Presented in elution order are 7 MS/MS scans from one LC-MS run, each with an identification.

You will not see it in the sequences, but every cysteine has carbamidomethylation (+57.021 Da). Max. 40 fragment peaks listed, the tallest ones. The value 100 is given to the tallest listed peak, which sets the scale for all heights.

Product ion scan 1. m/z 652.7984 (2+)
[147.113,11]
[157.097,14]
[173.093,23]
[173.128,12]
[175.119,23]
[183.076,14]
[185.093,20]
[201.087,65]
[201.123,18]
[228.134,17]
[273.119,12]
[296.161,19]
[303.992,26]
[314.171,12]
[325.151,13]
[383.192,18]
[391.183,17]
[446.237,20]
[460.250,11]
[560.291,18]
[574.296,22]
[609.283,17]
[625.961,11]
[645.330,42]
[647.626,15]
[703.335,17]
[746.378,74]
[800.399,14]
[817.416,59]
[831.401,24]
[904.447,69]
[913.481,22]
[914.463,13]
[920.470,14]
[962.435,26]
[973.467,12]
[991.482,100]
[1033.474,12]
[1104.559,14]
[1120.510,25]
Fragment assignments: 175.119 [y1+], 460.250 [y4+], 703.335 [y6+], 831.401 [y7+], 962.435 [y8+], 1033.474 [y9+], 1120.510 [y10+], 609.283 [y11++], 185.093 [b2+], 273.119 [y2-NH3+], 325.151 [b4-H2O+], 157.097 [a2+]
What it could be:
* SPSAMQQDGLDR: 99%
Molecular formula: C51H85N17O21S
Error: -0.3 ppm
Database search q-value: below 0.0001
Source protein: TBC1 domain family member 4 (TBC1D4, E1BPA1)
Neutral mass: 1303.582 Da
Probable second peptide in the scan: EALSSATAQAAER [z=2] - 201.087 [b2+], 314.171 [b3+], 446.237 [y4+], 574.296 [y5+], 645.330 [y6+], 746.378 [y7+], 817.416 [y8+], 904.447 [y9+], 991.482 [y10+], 1104.559 [y11+]

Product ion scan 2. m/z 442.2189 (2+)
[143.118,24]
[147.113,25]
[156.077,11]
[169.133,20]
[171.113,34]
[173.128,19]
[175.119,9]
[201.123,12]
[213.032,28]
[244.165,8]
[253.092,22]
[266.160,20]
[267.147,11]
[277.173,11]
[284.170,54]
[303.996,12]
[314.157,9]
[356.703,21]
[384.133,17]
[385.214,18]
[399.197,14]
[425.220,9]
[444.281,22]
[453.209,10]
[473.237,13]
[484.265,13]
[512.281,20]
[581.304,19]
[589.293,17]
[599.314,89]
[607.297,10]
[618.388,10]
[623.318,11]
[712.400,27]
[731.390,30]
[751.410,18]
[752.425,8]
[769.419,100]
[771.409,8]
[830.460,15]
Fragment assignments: 175.119 [y1+], 589.293 [y5+], 267.147 [a2+]
What it could be:
* FFTTPDR: 90%
Molecular formula: C41H58N10O12
Error: -0.4 ppm
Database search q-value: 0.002
Source protein: Fibroleukin (FGL2, Q29RY7)
Neutral mass: 882.423 Da

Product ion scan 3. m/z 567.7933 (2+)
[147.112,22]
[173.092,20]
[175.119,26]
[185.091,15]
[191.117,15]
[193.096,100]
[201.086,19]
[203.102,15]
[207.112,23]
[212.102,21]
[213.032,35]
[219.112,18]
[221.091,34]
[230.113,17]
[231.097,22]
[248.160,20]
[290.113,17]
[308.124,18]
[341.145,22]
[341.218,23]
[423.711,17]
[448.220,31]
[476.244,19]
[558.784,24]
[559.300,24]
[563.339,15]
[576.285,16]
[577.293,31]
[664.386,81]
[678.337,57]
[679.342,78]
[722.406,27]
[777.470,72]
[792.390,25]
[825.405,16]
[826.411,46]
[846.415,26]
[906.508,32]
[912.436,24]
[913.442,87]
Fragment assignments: 147.112 [y1+], 792.390 [y7+], 230.113 [b2+], 212.102 [b2-H2O+], 558.784 [parent-H2O++]
What it could be:
* QTLGDNIM(+15.99)VK: 90%
Molecular formula: C47H83N13O17S
Error: -2.7 ppm
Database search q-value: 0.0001
Source protein: Signal peptide peptidase like 2A (SPPL2A, A0A3Q1M238)
Neutral mass: 1133.572 Da
Probable second peptide in the scan: GYSFTTTAER [z=2] - 175.119 [y1+], 221.091 [b2+], 308.124 [b3+], 476.244 [y4+], 577.293 [y5+], 678.337 [y6+], 825.405 [y7+], 912.436 [y8+]

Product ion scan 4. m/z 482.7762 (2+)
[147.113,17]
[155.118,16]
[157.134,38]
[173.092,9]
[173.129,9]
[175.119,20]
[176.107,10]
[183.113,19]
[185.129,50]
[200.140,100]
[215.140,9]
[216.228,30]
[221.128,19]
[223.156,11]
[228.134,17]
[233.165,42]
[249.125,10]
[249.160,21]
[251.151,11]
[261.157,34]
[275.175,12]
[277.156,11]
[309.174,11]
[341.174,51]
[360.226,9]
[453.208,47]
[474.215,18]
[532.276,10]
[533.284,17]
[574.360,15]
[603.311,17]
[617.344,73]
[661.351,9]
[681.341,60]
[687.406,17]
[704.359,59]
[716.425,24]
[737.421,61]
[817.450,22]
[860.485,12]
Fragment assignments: 147.113 [y1+], 261.157 [y2+], 360.226 [y3+], 574.360 [y5+], 737.421 [y6+], 228.134 [b2+], 200.140 [a2+]
What it could be:
* NIYTLVNK: 99%
Molecular formula: C44H73N11O13
Error: -1.1 ppm
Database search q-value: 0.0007
Neutral mass: 963.538 Da

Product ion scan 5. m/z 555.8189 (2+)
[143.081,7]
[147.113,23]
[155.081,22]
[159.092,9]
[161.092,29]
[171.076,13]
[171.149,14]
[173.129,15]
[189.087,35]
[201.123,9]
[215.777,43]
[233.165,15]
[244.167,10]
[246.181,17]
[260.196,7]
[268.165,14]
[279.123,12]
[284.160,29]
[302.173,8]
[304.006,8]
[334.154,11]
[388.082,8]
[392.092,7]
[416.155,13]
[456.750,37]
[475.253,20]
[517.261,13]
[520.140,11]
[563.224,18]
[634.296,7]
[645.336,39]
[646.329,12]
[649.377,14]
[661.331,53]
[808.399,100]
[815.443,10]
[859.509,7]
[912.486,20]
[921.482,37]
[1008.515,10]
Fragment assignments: 147.113 [y1+], 645.336 [y6+], 815.443 [y8+], 912.486 [y9+], 456.750 [y9++], 201.123 [y2-NH3+], 171.149 [a2+], 268.165 [PGL internal], 159.092 [Imm-W]
What it could be:
* VVPGLPSGWAK: 90%
Molecular formula: C53H83N13O13
Error: -0.1 ppm
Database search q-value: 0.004
Source protein: Ubiquitin carboxyl-terminal hydrolase 8 (USP8, Q0IIM6)
Neutral mass: 1109.623 Da

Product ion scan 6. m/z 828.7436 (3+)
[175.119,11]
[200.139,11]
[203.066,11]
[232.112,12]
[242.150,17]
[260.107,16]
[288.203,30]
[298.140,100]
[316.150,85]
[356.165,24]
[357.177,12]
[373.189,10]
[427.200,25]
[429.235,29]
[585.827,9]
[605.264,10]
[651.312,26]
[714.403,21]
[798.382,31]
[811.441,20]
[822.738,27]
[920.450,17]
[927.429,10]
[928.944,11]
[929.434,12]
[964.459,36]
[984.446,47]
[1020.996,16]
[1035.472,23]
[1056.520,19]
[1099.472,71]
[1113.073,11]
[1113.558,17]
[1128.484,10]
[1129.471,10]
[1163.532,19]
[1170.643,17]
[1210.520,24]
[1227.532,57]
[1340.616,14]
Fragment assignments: 714.403 [y6+], 928.944 [y15++], 964.459 [y16++], 1020.996 [y17++], 1056.520 [y18++], 1113.073 [y19++], 260.107 [b2+], 373.189 [b3+], 798.382 [y13-NH3++], 356.165 [b3-NH3+], 427.200 [b4-NH3+], 232.112 [a2+], 822.738 [parent-H2O+++]
What it could be:
* QMIAIADENQNHYLEPEEVLK: 90%
Molecular formula: C108H170N28O37S
Error: +3.5 ppm
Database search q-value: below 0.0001
Source protein: 45 kDa calcium-binding protein (SDF4, Q3ZBZ1)
Neutral mass: 2483.209 Da
Probable second peptide in the scan: DSLLQDGEFTM(+15.99)DLR [z=2] - 175.119 [y1+], 203.066 [b2+], 288.203 [y2+], 316.150 [b3+], 429.235 [b4+], 651.312 [y5+], 927.429 [y7+], 984.446 [y8+], 1099.472 [y9+], 1227.532 [y10+], 1340.616 [y11+]

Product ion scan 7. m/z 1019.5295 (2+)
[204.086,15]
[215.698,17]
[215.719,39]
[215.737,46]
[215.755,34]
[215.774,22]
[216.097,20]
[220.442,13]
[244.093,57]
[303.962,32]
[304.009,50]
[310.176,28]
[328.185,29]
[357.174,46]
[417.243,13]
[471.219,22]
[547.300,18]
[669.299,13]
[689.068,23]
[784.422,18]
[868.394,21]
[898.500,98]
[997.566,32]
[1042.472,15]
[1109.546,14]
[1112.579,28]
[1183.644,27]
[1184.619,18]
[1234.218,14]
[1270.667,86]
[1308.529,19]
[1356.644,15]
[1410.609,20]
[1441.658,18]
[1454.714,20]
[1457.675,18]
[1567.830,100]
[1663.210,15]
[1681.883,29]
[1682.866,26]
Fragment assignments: 417.243 [y3+], 898.500 [y8+], 997.566 [y9+], 1112.579 [y10+], 1183.644 [y11+], 1270.667 [y12+], 1567.830 [y15+], 784.422 [y15++], 1681.883 [y16+], 244.093 [b2+], 357.174 [b3+], 471.219 [b4+], 216.097 [a2+]
What it could be:
* NEINPSLSADVPEVGVLER: 99%
Molecular formula: C87H144N24O32
Error: +3.2 ppm
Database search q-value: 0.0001
Source protein: ethanolamine kinase (ETNK2, F1MRD9)
Neutral mass: 2037.044 Da

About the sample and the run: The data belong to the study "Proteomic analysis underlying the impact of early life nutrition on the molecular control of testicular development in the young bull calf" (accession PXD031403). Sample from Bos taurus. The sample: material: testes parenchyma. For digestion, trypsin was used. Recorded with HCD fragmentation (instrument: Q Exactive).